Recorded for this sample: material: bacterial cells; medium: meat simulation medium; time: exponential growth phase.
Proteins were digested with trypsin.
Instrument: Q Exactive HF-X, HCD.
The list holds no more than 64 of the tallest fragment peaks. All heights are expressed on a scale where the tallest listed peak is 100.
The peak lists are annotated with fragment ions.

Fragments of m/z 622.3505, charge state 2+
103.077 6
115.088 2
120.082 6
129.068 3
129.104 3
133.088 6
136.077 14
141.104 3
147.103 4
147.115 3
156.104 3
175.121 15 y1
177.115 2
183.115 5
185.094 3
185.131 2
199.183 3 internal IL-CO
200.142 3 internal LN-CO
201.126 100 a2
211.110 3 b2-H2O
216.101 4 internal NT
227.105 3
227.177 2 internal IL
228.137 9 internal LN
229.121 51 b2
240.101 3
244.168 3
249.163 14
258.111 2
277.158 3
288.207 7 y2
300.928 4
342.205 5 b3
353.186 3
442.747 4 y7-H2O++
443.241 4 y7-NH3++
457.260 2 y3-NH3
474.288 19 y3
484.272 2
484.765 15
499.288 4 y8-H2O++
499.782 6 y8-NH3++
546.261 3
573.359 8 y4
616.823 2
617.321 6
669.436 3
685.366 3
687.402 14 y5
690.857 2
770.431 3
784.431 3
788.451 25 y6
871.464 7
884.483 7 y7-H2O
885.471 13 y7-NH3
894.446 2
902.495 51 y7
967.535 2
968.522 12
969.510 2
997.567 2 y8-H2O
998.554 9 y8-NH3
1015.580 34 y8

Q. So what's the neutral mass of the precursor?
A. 1242.686 Da, where the mass equals 2 times (m/z − 1.00728).

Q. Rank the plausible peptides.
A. DILNTNVWLR
Est. probability: 99%

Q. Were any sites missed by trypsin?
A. Zero.

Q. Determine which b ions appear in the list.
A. b2 and b3.